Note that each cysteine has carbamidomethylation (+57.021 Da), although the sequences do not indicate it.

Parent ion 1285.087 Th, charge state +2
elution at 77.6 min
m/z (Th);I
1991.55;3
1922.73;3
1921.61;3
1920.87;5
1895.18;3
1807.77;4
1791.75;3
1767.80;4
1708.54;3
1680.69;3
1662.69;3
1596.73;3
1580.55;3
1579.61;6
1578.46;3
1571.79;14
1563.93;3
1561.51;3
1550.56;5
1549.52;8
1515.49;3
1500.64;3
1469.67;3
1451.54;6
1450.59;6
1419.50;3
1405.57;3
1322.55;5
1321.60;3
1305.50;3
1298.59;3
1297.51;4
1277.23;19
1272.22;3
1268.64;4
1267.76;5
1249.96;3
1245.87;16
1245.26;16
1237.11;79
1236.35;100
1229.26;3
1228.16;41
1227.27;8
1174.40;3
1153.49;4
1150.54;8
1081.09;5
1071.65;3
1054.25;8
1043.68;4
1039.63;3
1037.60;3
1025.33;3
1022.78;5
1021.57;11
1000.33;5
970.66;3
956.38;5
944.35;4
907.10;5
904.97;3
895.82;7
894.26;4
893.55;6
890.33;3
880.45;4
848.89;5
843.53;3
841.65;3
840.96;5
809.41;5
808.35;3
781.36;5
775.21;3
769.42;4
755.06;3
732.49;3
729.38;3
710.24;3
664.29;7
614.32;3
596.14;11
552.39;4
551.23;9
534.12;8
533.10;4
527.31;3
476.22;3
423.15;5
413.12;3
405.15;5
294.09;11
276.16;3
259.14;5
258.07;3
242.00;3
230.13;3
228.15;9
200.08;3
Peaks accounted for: y2 at 294.09; y3 at 423.15; y4 at 551.23; y5 at 664.29; y7 at 893.55; y8 at 1021.57; y9 at 1150.54; y10 at 1297.51; y13 at 1662.69; b2 at 228.15; b5 at 413.12; b6 at 527.31; b8 at 808.35; b10 at 1054.25; b13 at 1419.50; y2-H2O at 276.16; y3-H2O at 405.15; y4-NH3 at 534.12; b7-H3PO4 at 596.14; b8-H3PO4 at 710.24; b9-H3PO4 at 809.41; b9-NH3 at 890.33; b10-H3PO4 at 956.38; b12-H3PO4 at 1174.40; b13-H3PO4 at 1321.60; b14-H3PO4 at 1450.59; b17-H3PO4 at 1807.77; b18-H3PO4 at 1920.87; a2 at 200.08; precursor-H3PO4++ at 1236.35; y4 isotope at 552.39; y10 isotope at 1298.59; b14-H3PO4 isotope at 1451.54
Top hit: RAGGANS[Phospho]NVFSMFEQTQIQEFK (prob. 0.90)
Mods: phosphorylation on S7
Calculated monoisotopic mass: 2568.1468 Da
Share of listed intensity explained: 40%
Source protein: Myosin regulatory light chain 2, ventricular/cardiac muscle isoform (MYL2, P10916)
Protein positions: 9-30
Neutral mass: 2568.159 Da
Residues whose order the peaks leave open: R1-A2, G3-A5, S7-N8, S11-M12, T16-Q17, F21-K22

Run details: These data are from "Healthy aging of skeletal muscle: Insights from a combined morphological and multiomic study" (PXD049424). Sample source (organism): Homo sapiens. Sample details: material: skeletal muscle biopsy; clinical group: healthy (no neuromuscular disorder); extract: whole tissue protein lysate, tryptic digest. Enzyme used for proteolysis: trypsin. Acquired on Orbitrap Fusion Lumos with HCD. Expect fragment mass errors of up to 0.5 m/z.